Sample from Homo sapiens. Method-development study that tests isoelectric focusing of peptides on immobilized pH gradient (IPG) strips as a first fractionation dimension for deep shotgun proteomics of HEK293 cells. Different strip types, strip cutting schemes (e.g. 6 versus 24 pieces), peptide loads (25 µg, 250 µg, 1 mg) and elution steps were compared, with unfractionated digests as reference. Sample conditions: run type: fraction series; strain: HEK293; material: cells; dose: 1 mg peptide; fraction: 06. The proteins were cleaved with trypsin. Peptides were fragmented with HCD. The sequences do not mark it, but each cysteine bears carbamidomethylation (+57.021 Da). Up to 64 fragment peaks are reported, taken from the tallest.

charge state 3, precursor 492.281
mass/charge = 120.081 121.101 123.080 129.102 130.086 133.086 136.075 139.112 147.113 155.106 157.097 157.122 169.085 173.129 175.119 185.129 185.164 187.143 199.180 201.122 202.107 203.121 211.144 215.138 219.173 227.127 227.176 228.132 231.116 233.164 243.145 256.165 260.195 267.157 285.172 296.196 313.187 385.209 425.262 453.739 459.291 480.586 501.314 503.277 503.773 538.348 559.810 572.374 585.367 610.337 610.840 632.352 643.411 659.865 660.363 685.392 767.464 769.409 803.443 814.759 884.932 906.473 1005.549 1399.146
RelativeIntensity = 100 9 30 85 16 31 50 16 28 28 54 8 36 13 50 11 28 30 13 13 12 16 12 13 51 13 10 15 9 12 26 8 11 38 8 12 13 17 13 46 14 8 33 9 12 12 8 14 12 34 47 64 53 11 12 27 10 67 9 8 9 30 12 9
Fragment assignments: 175.119 (y1); 501.314 (y5); 632.352 (y6); 769.409 (y7); 385.209 (y7(2+)); 906.473 (y8); 453.739 (y8(2+)); 1005.549 (y9); 503.277 (y9(2+)); 559.810 (y10(2+)); 610.337 (y11(2+)); 659.865 (y12(2+)); 157.097 (b1); 256.165 (b2); 129.102 (a1); 610.840 (y11(2+) iso1); 660.363 (y12(2+) iso1)
Best candidate: (carb)-LVTLVHHMGGVIR
Assignment confidence: high
Elemental formula: C65H111N21O16S; Explained intensity: 38%; Backbone bonds with an ion: 9 of 12; Protein: Protein ECT2 (ECT2, Q9H8V3); Organism: Homo sapiens